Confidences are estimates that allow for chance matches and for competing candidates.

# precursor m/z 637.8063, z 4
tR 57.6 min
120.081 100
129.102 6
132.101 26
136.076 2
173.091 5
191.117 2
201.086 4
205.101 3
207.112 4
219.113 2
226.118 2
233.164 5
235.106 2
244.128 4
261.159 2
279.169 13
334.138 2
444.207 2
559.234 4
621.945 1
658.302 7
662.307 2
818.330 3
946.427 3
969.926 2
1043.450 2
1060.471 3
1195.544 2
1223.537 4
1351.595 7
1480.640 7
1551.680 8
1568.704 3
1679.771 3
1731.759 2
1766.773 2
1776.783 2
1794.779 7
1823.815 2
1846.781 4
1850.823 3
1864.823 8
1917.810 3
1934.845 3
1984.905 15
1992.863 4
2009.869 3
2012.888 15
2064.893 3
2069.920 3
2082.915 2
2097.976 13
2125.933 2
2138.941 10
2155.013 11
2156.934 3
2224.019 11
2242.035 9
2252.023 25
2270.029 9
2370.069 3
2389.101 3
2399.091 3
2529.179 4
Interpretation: AEDKDVC(+57.02)KNYQEAKDAFLGSFL (confidence 0.99)
Molecular formula: C112H170N28O38S
Calculated mass: 2547.1952 Da
Share of listed intensity explained: 71%
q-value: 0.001
Protein: Albumin (ALB, P02769)
Protein positions: 333-354
Protein's organism: Bos taurus
Measured neutral mass: 2547.196 Da
Order not shown by the fragments: A1-E2, D3-K4, A16-F17, L18-S20
Annotated peaks: 120.081 (imm(F)), 132.101 (y1), 136.076 (imm(Y)), 173.091 (a2), 191.117 (internal AF-CO), 201.086 (b2), 207.112 (internal SF-CO), 219.113 (internal AF), 235.106 (internal SF), 244.128 (internal DK), 261.159 (y2-H2O), 279.169 (y2), 334.138 (internal DAF), 444.207 (b4), 559.234 (b5), 658.302 (b6), 818.330 (b7), 946.427 (b8), 1043.450 (b9-NH3), 1060.471 (b9), 1195.544 (a10), 1223.537 (b10), 1351.595 (b11), 1480.640 (b12), 1551.680 (b13), 1679.771 (b14), 1776.783 (b15-H2O), 1794.779 (b15), 1984.905 (a17), 2012.888 (b17), 2242.035 (a20), 2252.023 (b20-H2O), 2270.029 (b20), 2399.091 (b21-H2O)

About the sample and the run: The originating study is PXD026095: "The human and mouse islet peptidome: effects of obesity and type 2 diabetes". The study's record names Homo sapiens and Mus musculus. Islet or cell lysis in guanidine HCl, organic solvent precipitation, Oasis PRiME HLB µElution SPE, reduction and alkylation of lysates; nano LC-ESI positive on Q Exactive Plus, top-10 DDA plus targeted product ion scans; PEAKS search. No protease step here; the peptides were measured undigested.